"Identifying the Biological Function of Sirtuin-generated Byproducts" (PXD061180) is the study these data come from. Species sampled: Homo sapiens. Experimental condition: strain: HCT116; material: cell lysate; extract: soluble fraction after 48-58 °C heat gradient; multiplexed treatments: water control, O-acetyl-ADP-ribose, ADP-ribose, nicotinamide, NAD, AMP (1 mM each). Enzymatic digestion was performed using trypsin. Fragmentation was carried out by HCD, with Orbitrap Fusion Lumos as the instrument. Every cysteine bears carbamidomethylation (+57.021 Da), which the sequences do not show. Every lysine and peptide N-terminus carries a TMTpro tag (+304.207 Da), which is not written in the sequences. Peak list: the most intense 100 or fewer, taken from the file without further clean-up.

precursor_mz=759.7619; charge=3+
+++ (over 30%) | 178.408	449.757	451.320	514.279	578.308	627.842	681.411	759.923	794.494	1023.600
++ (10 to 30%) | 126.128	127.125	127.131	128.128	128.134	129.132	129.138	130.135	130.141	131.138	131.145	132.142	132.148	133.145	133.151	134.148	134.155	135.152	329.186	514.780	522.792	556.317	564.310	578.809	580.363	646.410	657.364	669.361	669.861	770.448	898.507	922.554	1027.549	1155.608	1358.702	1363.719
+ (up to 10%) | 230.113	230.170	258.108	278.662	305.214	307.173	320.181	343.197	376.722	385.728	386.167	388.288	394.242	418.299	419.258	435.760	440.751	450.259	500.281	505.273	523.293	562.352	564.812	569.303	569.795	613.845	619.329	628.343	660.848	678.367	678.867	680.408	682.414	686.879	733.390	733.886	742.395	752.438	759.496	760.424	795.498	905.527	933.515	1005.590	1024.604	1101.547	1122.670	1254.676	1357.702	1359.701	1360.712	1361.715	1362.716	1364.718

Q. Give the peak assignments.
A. y1 at 451.320, y2 at 580.363, y3 at 681.411, y4 at 794.494, y5 at 922.554, y6 at 1023.600, y7 at 1122.670, b1 at 419.258, b2 at 556.317, b2++ at 278.662, b3 at 657.364, b3++ at 329.186, b4 at 770.448, b4++ at 385.728, b5 at 898.507, b5++ at 449.757, b6 at 1027.549, b6++ at 514.279, b7 at 1155.608, b7++ at 578.308, b8 at 1254.676, b8++ at 627.842, b9++ at 678.367, b10++ at 742.395, y2-H2O at 562.352, y5-NH3 at 905.527, y6-H2O at 1005.590, b3-H2O++ at 320.181, b4-H2O at 752.438, b4-H2O++ at 376.722, b5-H2O++ at 440.751, b6-H2O++ at 505.273, b7-H2O++ at 569.303, b7-NH3++ at 569.795, b8-NH3++ at 619.329, b9-H2O++ at 669.361, b10-H2O++ at 733.390, int. TQ at 230.113, int. QE at 258.108, int. TLQ at 343.197, int. QEQ at 386.167, intact tag at 305.214, reporter at 126.128, reporter at 127.125, reporter at 127.131, reporter at 128.128, reporter at 128.134, reporter at 129.132, reporter at 129.138, reporter at 130.135, reporter at 130.141, reporter at 131.138, reporter at 131.145, reporter at 132.142, reporter at 132.148, reporter at 133.145, reporter at 133.151, reporter at 134.148, reporter at 134.155, reporter at 135.152, b5++ isotope at 450.259, b6++ isotope at 514.780, b7++ isotope at 578.809, b8++ isotope at 628.343, b9-H2O++ isotope at 669.861, b9++ isotope at 678.867, y3 isotope at 682.414, b10-H2O++ isotope at 733.886, y4 isotope at 795.498, y6 isotope at 1024.604

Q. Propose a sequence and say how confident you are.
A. NHTLQEQVTQLTEK (firm)

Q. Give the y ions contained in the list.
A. y1, y2, y3, y4, y5, y6 and y7.

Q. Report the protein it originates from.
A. Early endosome antigen 1 (EEA1, Q15075), residues 570 to 583.

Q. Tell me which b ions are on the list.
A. b1, b2, b3, b4, b5, b6, b7, b8, b9 and b10.